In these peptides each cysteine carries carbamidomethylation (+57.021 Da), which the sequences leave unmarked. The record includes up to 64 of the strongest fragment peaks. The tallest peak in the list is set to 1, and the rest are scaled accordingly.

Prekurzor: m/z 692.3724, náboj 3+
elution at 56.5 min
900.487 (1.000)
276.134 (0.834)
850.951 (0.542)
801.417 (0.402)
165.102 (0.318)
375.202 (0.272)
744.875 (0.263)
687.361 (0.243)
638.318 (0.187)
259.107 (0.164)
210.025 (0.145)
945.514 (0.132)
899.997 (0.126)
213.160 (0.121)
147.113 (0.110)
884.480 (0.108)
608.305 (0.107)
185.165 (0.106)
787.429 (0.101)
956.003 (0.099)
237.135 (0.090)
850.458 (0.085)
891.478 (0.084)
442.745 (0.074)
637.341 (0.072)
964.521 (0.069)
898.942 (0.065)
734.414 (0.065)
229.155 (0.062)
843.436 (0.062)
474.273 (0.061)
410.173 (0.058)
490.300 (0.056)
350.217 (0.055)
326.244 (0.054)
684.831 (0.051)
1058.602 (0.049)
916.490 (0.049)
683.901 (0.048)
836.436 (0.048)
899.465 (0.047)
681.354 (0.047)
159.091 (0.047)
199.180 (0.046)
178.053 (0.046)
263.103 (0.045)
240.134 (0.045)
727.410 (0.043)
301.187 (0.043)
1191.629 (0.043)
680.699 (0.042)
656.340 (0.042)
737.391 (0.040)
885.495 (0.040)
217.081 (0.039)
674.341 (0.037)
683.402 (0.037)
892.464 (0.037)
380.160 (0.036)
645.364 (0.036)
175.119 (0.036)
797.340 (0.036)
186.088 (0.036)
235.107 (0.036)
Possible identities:
  FQVVIN[Deamidated]GREFPPAEAGSKK (prob. 0.99)
Mods: deamidation on N6
Monoisotopic mass: 2074.0847 Da
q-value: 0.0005
Species: Homo sapiens
Order not fixed by the main ion series: G7-F10, P12-E14, A15-K18
Ion assignments:
147.11  y_1+
185.17  int(VI-CO)
213.16  int(VI)
259.11  b_2-NH3+
276.13  b_2+
375.20  b_3+
442.75  y_9++
474.27  b_4+
490.30  y_5+
687.36  y_13++
744.88  y_14++
787.43  y_8+
801.42  y_15++
850.95  y_16++
884.48  y_9+
891.48  y_17-H2O++
900.49  y_17++
964.52  y_18++

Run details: The specimen is from Homo sapiens. Sample conditions: strain: HEK-293T; material: cells. The proteins had been digested by trypsin. Instrument: Q Exactive, HCD.